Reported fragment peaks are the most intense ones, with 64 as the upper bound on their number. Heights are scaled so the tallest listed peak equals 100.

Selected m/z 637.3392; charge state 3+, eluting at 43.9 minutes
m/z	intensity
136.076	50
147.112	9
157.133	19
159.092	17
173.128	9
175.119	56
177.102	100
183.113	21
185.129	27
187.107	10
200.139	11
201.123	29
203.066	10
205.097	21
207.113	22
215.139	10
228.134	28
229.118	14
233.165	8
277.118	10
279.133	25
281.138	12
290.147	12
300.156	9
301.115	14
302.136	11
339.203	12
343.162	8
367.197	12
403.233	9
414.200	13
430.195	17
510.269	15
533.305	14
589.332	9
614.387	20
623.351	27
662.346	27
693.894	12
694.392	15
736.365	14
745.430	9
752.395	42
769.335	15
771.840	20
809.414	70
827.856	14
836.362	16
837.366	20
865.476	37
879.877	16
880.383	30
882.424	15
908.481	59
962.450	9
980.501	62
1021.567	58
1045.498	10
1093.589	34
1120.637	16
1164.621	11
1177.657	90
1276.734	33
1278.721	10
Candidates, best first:
1) GFSDVQVGVIVFEETKR	99%
Modifications: none
Formula: C86H136N22O27
Precursor mass error: +0.7 ppm
Explained intensity: 42%
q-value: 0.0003
Labelled peaks:
136.076	50	none
147.112	9	none
157.133	19	none
159.092	17	none
173.128	9	none
175.119	56	y1+
177.102	100	a2+
183.113	21	none
185.129	27	none
187.107	10	none
200.139	11	none
201.123	29	none
203.066	10	none
205.097	21	b2+
207.113	22	none
215.139	10	none
228.134	28	none
229.118	14	none
233.165	8	none
277.118	10	none
279.133	25	none
281.138	12	none
290.147	12	none
300.156	9	none
301.115	14	none
302.136	11	SDV internal
339.203	12	none
343.162	8	DVQ internal
367.197	12	none
403.233	9	none
414.200	13	none
430.195	17	SDVQ internal
510.269	15	none
533.305	14	y4+
589.332	9	y10++
614.387	20	none
623.351	27	none
662.346	27	y5+
693.894	12	y12-H2O++
694.392	15	y12-H2O++ M+1
736.365	14	none
745.430	9	none
752.395	42	none
769.335	15	none
771.840	20	none
809.414	70	y6+
827.856	14	none
836.362	16	none
837.366	20	none
865.476	37	none
879.877	16	none
880.383	30	none
882.424	15	none
908.481	59	y7+
962.450	9	none
980.501	62	none
1021.567	58	y8+
1045.498	10	none
1093.589	34	none
1120.637	16	y9+
1164.621	11	none
1177.657	90	y10+
1276.734	33	y11+
1278.721	10	none

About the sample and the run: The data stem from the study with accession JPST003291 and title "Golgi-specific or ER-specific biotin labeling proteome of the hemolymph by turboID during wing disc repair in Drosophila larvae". This sample is of Drosophila melanogaster origin. The sample: material: larval hemolymph; genotype: fat body Mgat2-V5-TurboID (Golgi-targeted); treatment: wing disc ablation. Protein digestion was performed with trypsin. MS2 spectra: HCD, acquired on Q Exactive.